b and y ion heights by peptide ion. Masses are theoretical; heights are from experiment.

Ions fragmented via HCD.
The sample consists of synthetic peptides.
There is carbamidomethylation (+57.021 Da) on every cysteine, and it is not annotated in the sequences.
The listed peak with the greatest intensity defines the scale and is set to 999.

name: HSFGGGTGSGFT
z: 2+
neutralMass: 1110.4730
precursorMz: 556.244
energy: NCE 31
data:
  120.066: 325  # y1
  225.098: 213  # b2
  267.134: 133  # y2
  322.643: 59  # b7^2+
  372.167: 70  # b3
  394.670: 25  # b9^2+
  429.188: 21  # b4
  486.210: 68  # b5
  543.231: 133  # b6
  626.278: 78  # y7
  644.279: 171  # b7
  683.299: 72  # y8
  701.300: 141  # b8
  788.332: 141  # b9
  845.354: 999  # b10
  974.421: 39  # y11
  992.422: 155  # b11

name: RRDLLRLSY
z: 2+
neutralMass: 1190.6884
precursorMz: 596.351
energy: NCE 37
data:
  182.081: 999  # y1
  269.113: 385  # y2
  313.210: 409  # b2
  405.756: 419  # b6^2+
  462.299: 80  # b7^2+
  505.815: 523  # b8^2+
  518.301: 582  # y8^2+
  538.298: 71  # y4
  654.405: 100  # b5
  764.466: 894  # y6
  879.493: 716  # y7

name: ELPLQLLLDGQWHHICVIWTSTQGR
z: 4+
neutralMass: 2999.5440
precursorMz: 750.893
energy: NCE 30
data:
  175.119: 130  # y1
  243.134: 135  # b2
  360.199: 142  # y3
  418.206: 44  # y7^2+
  461.247: 210  # y4
  548.279: 545  # y5
  649.326: 862  # y6
  769.720: 61  # y19^3+
  835.406: 999  # y7
  920.146: 452  # y23^3+
  948.490: 294  # y8
  983.479: 433  # y16^2+
  1040.992: 389  # y17^2+
  1047.558: 57  # y9
  1097.534: 550  # y18^2+
  1154.076: 345  # y19^2+
  1207.589: 65  # y10
  1210.618: 195  # y20^2+
  1274.648: 60  # y21^2+

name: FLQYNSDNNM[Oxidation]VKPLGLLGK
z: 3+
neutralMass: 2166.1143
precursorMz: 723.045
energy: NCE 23
data:
  147.113: 42  # y1
  204.134: 39  # y2
  261.160: 436  # b2
  317.218: 32  # y3
  389.218: 515  # b3
  552.282: 83  # b4
  650.376: 95  # y12^2+
  666.325: 78  # b5
  697.461: 100  # y7
  707.890: 172  # y13^2+
  751.406: 355  # y14^2+
  808.427: 576  # y15^2+
  889.959: 999  # y16^2+
  953.988: 620  # y17^2+
  982.501: 113  # b17^2+
  1010.530: 34  # y18^2+
  1011.012: 33  # b18^2+

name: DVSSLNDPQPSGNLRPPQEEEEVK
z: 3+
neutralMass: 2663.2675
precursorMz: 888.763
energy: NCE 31
data:
  147.113: 50  # y1
  215.103: 195  # b2
  246.181: 91  # y2
  302.135: 85  # b3
  375.224: 38  # y3
  389.167: 79  # b4
  502.251: 21  # b5
  504.266: 36  # y4
  616.294: 24  # b6
  620.812: 26  # y10^2+
  633.309: 45  # y5
  731.321: 48  # b7
  762.352: 27  # y6
  762.886: 40  # y13^2+
  806.402: 38  # y14^2+
  854.929: 696  # y15^2+
  918.958: 45  # y16^2+
  967.484: 999  # y17^2+
  1016.490: 25  # b19^2+
  1024.998: 115  # y18^2+
  1082.019: 178  # y19^2+
  1084.516: 134  # y9
  1138.561: 53  # y20^2+
  1182.077: 60  # y21^2+
  1225.593: 59  # y22^2+
  1708.850: 114  # y15

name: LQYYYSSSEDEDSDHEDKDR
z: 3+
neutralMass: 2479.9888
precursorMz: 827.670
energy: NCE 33
data:
  175.119: 186  # y1
  242.150: 999  # b2
  290.146: 58  # y2
  405.213: 262  # b3
  418.241: 272  # y3
  533.268: 120  # y4
  623.253: 41  # y10^2+
  662.310: 109  # y5
  680.766: 36  # y11^2+
  788.803: 143  # y13^2+
  799.369: 358  # y6
  832.319: 236  # y14^2+
  875.835: 617  # y15^2+
  914.396: 75  # y7
  957.367: 699  # y16^2+
  1001.428: 227  # y8
  1038.899: 370  # y17^2+
  1116.455: 116  # y9
  1120.430: 413  # y18^2+
  1245.498: 100  # y10
  1360.525: 72  # y11

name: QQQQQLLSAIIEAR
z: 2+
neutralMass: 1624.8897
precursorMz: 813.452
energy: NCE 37
data:
  175.119: 376  # y1
  246.156: 772  # y2
  257.124: 612  # b2
  375.199: 240  # y3
  385.183: 326  # b3
  488.283: 287  # y4
  513.242: 73  # b4
  601.367: 203  # y5
  672.404: 314  # y6
  754.384: 9  # b6
  759.436: 999  # y7
  872.520: 966  # y8
  985.604: 682  # y9
  1113.663: 504  # y10
  1241.721: 362  # y11
  1251.706: 14  # b11
  1369.780: 330  # y12

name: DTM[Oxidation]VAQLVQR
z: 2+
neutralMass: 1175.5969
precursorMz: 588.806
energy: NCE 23
data:
  175.119: 136  # y1
  217.082: 52  # b2
  303.178: 249  # y2
  364.117: 447  # b3
  402.246: 247  # y3
  407.251: 6  # y7^2+
  463.186: 310  # b4
  480.768: 487  # y8^2+
  515.330: 239  # y4
  531.292: 95  # y9^2+
  534.223: 215  # b5
  643.389: 472  # y5
  662.281: 89  # b6
  714.426: 999  # y6
  775.365: 161  # b7
  813.494: 488  # y7
  874.434: 113  # b8
  960.530: 95  # y8
  1002.492: 43  # b9

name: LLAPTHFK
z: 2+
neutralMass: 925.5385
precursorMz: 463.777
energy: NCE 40
data:
  147.113: 999  # y1
  227.175: 602  # b2
  294.181: 186  # y2
  315.174: 207  # y5^2+
  431.240: 454  # y3
  532.288: 223  # y4
  629.341: 410  # y5
  700.378: 356  # y6
  813.462: 82  # y7